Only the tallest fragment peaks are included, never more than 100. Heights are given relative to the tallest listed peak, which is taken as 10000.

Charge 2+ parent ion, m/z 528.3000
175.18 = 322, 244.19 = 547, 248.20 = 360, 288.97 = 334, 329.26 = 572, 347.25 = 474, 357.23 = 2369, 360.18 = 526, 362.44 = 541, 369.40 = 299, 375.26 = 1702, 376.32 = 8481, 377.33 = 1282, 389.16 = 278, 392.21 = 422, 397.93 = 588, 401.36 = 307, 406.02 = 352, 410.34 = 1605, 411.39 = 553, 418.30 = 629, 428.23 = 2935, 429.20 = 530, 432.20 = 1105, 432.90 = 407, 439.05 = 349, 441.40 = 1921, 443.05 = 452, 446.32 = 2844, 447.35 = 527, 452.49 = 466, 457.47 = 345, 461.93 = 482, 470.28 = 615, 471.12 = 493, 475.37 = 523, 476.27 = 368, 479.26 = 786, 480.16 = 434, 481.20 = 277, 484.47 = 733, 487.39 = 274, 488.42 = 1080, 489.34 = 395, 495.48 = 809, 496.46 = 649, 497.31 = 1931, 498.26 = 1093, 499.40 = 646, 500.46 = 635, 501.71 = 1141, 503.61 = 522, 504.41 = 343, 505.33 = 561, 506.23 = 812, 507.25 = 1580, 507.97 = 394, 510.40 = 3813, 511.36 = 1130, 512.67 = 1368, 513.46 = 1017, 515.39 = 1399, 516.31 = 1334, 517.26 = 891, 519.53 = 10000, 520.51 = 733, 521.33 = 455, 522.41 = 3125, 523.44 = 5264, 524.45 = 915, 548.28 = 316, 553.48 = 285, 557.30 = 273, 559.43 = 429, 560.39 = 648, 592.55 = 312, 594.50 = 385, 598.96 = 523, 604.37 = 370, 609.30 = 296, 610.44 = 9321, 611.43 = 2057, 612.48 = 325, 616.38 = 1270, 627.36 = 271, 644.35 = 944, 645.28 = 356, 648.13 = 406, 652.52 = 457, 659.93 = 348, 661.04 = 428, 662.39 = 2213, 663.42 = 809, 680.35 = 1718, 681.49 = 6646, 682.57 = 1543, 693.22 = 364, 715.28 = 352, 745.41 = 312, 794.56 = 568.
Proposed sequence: SSSIASFK[TMT6plex]
Est. probability: 0.99
Molecular formula: C44[13C]4H79N10[15N]O15; Precursor mass error: -0.7 ppm; Matched intensity: 55%; Bonds covered: 6 of 7; Protein match: Plastin-2 (Lcp1, Q61233); Organism: Mus musculus; Observed mass: 1054.585 Da; Order taken from the database: none
What each peak is: 175.18 b2, 244.19 b3-H2O, 357.23 b4-H2O, 375.26 b4, 376.32 y1, 377.33 y1+i, 428.23 b5-H2O, 429.20 b5-H2O+i, 441.40 y6^2, 446.32 b5, 447.35 b5+i, 515.39 b6-H2O, 519.53 precursor-H2O^2, 523.44 y2, 524.45 y2+i, 610.44 y3, 611.43 y3+i, 662.39 b7-H2O, 680.35 b7, 681.49 y4, 682.57 y4+i, 794.56 y5

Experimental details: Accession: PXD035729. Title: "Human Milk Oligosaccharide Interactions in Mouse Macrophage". Organism: Mus musculus. Recorded for this sample: strain: RAW 264.7; material: macrophage cells; extract: streptavidin enrichment of probe-crosslinked proteins. Protein cleavage by trypsin. Fragmentation used: CID. Fragment masses are of low resolution, good to about 0.5 m/z.